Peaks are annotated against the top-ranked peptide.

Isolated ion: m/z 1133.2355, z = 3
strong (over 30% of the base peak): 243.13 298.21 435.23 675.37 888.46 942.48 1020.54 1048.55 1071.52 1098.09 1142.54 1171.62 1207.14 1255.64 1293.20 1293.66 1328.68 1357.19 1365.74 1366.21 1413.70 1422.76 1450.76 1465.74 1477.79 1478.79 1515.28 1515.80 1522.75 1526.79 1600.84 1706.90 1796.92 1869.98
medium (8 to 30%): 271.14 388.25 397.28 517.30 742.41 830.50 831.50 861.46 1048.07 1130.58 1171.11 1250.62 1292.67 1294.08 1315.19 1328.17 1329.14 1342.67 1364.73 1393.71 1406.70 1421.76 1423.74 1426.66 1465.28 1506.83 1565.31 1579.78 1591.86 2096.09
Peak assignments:
mz,ion
888.46,y7
1130.58,y9
1293.66,y10
1048.07,y18++
1171.11,y20++
1292.67,y23++
1328.17,y24++
1413.70,y26++
243.13,b2
1255.64,b24++
1328.68,y24++ M+1
First choice: EIIDTNGAGDAFVGGFLSQLVYNKPLTEC[Carbamidomethyl]IR
Confidence: 90%
Close rivals: none found
Modified residues: carbamidomethylation on C29
Chemical formula: C151H237N39O48S
Theoretical neutral mass: 3396.7024 Da
Backbone bonds with an ion: 9 of 30
Protein's organism: Cricetulus griseus
Observed mass: 3396.685 Da

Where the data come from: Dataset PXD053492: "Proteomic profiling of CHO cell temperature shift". This sample is of Cricetulus griseus origin. Experimental condition: strain: CHO-K1 (monoclonal antibody producing); material: cells; medium: SFM-II; treatment: temperature shift to 31 °C. Proteins were digested with trypsin. Instrument: Orbitrap Eclipse (fragmentation by HCD).